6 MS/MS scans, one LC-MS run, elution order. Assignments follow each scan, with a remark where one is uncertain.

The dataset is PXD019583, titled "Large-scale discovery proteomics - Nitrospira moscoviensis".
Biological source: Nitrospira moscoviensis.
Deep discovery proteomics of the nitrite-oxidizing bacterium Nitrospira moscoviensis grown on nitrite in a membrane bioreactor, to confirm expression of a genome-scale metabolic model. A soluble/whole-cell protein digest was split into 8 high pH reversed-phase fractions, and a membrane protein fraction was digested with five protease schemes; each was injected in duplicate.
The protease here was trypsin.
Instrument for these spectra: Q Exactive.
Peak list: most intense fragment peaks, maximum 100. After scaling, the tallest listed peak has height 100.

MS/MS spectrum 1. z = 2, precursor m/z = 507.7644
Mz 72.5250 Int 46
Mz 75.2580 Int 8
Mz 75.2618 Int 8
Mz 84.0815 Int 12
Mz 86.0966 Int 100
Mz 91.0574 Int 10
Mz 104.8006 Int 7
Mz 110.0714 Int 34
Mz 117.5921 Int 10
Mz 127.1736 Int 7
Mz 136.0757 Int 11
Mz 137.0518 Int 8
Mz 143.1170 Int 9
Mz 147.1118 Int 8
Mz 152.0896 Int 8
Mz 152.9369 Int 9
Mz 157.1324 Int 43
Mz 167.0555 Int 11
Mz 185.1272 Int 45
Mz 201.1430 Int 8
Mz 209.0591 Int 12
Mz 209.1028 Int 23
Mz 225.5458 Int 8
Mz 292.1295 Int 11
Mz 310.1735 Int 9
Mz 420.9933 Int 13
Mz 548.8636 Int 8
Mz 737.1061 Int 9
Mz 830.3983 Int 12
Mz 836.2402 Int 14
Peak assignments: 147.1118 (y1), 310.1735 (y2), 830.3983 (y7), 185.1272 (b2), 157.1324 (a2), 292.1295 (internal-YQ), 84.0815 (immonium K-NH3), 86.0966 (immonium L/I), 136.0757 (immonium Y)
Rank 1: LAAGTYQYK (confidence 0.90)
Molecular formula: C47H71N11O14 | Share of listed intensity explained: 48% | Bonds covered: 3 of 8 | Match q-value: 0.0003 | Order not shown by the fragments: L1-A2, A3-Q7

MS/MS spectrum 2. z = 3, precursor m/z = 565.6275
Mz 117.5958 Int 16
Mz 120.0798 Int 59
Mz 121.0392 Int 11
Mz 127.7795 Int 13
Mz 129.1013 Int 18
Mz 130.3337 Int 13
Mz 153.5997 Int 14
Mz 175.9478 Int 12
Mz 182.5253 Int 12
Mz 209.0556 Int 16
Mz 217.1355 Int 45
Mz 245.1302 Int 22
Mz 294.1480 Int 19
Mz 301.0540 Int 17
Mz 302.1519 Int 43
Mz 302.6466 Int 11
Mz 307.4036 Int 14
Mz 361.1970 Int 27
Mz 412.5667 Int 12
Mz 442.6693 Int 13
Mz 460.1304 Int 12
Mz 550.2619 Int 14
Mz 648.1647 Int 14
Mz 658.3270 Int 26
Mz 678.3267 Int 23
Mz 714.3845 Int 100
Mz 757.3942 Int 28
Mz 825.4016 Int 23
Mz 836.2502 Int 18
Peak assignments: 361.1970 (y2), 294.1480 (y4²⁺), 658.3270 (y5), 757.3942 (y6), 678.3267 (b8), 825.4016 (b9), 302.1519 (b7-H2O²⁺), 302.6466 (b7-NH3²⁺), 120.0798 (immonium F)
Rank 1: AGHVANAGFIVAPEWR (confidence 0.90)
Molecular formula: C78H115N23O20 | Share of listed intensity explained: 39% | Bonds covered: 6 of 15 | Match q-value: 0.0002 | Order not shown by the fragments: A1-G8, P13-E14, W15-R16

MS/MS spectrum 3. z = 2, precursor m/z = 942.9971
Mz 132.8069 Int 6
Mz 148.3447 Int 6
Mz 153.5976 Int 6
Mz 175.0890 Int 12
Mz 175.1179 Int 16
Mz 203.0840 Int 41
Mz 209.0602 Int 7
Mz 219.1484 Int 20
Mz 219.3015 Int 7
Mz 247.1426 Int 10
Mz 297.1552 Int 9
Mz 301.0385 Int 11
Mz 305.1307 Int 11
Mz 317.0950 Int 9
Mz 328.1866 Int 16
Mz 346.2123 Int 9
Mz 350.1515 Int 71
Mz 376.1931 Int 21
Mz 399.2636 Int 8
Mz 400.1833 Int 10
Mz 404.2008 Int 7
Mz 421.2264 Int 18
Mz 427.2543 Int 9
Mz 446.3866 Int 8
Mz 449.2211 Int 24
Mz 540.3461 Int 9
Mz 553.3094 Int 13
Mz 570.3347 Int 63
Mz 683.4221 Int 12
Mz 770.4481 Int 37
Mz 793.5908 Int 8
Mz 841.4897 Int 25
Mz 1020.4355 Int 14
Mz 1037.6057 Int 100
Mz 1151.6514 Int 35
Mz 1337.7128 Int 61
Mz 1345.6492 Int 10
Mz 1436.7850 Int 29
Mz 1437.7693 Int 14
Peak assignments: 175.1179 (y1), 570.3347 (y5), 683.4221 (y6), 770.4481 (y7), 841.4897 (y8), 1037.6057 (y10), 1151.6514 (y11), 1337.7128 (y13), 1436.7850 (y14), 203.0840 (b2), 350.1515 (b3), 449.2211 (b4), 553.3094 (y5-NH3), 175.0890 (a2), 421.2264 (a4), 219.1484 (internal-FV-CO), 247.1426 (internal-FV), 297.1552 (internal-PAQ), 346.2123 (internal-FVV), 400.1833 (internal-VGEN)
Rank 1: AMFVVGENPVASLPAQVR (confidence 0.99)
Molecular formula: C84H137N23O24S | Share of listed intensity explained: 77% | Bonds covered: 11 of 17 | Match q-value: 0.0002 | Order not shown by the fragments: A1-M2, G6-E7, P9-V10, P14-V17

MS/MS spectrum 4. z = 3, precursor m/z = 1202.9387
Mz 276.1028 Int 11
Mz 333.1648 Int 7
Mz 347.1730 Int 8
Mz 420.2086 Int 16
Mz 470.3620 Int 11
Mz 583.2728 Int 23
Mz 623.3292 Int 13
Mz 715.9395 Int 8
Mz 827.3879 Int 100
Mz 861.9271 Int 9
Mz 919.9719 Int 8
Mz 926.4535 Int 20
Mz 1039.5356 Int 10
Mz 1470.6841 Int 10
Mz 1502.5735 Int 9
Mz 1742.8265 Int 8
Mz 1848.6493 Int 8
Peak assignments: 420.2086 (y4), 583.2728 (y5), 827.3879 (y7), 926.4535 (y8), 1039.5356 (y9), 1470.6841 (y14), 276.1028 (b3), 919.9719 (b20²⁺), 861.9271 (b19-NH3²⁺)
Rank 1: M[Oxidation]AGVGGQGVVTGSHILSTAVINAGGESTIVPFYGSEK (confidence 0.60)

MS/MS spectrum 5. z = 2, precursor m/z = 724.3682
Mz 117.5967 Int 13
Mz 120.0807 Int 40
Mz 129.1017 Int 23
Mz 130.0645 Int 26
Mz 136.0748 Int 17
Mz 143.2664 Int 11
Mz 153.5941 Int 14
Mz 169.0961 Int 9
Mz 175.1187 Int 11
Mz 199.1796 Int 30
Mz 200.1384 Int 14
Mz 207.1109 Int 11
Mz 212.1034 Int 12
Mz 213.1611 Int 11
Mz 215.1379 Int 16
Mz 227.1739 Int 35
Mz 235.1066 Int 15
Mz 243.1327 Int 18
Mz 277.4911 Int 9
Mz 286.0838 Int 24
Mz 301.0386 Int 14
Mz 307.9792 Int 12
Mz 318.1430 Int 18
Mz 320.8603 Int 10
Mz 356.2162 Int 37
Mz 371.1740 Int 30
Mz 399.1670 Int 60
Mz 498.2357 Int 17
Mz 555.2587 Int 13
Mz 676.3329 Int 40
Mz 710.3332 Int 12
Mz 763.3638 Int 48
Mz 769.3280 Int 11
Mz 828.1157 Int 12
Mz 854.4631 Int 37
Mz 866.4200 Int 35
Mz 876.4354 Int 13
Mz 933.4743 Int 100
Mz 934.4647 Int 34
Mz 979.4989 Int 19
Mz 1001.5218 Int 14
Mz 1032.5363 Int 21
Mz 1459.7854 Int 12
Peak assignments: 175.1187 (y1), 676.3329 (y5), 763.3638 (y6), 933.4743 (y8), 1032.5363 (y9), 120.0807 (immonium F)
Rank 1: C[Carbamidomethyl]AALVGLSPEQFR (confidence 0.90)
Molecular formula: C63H102N18O19S | Share of listed intensity explained: 27% | Bonds covered: 5 of 12 | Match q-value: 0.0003 | Order not shown by the fragments: C1-L4, G6-L7, P9-F12

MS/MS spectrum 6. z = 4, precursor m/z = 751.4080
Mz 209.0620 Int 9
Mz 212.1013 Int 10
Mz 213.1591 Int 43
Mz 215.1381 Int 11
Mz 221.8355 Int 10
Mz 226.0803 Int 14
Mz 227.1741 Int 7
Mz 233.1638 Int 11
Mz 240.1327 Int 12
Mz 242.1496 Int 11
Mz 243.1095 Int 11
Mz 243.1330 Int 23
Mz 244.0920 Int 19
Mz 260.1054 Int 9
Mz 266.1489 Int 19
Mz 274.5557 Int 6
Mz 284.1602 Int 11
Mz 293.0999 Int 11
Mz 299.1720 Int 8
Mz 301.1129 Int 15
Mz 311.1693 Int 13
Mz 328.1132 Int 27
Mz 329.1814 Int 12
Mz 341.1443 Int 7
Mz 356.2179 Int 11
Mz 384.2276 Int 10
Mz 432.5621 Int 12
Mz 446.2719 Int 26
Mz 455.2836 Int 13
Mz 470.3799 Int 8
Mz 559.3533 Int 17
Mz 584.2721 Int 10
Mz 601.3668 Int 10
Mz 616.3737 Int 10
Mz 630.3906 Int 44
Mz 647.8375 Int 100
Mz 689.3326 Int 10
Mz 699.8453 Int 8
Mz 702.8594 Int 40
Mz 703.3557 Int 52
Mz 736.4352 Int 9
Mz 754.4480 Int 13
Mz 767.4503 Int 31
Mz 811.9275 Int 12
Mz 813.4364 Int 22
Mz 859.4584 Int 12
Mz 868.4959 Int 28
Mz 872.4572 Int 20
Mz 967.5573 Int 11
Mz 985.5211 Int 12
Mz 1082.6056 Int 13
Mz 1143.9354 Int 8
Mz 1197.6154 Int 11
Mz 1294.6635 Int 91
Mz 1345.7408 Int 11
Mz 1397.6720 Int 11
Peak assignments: 446.2719 (y4), 559.3533 (y5), 630.3906 (y6), 767.4503 (y7), 384.2276 (y7²⁺), 868.4959 (y8), 967.5573 (y9), 1197.6154 (y11), 1294.6635 (y12), 647.8375 (y12²⁺), 811.9275 (y15²⁺), 213.1591 (b2), 455.2836 (b4), 702.8594 (y13-H2O²⁺), 703.3557 (y13-NH3²⁺), 859.4584 (y16-H2O²⁺), 215.1381 (internal-LT), 226.0803 (internal-NE-H2O), 227.1741 (internal-LL), 242.1496 (internal-LQ), 243.1330 (internal-LE), 244.0920 (internal-NE), 299.1720 (internal-LAN), 301.1129 (internal-NEG), 311.1693 (internal-NLT-H2O), 328.1132 (internal-PDD), 329.1814 (internal-NLT), 341.1443 (internal-QPD), 356.2179 (internal-LLE)
Rank 1: VLLELANLTNEGISLQPDDVTHALSALR (confidence 0.90)
Molecular formula: C131H220N36O44 | Share of listed intensity explained: 70% | Bonds covered: 11 of 27 | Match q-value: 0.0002 | Order not shown by the fragments: V1-L2, L3-E4, L5-I13, S14-Q16, S25-R28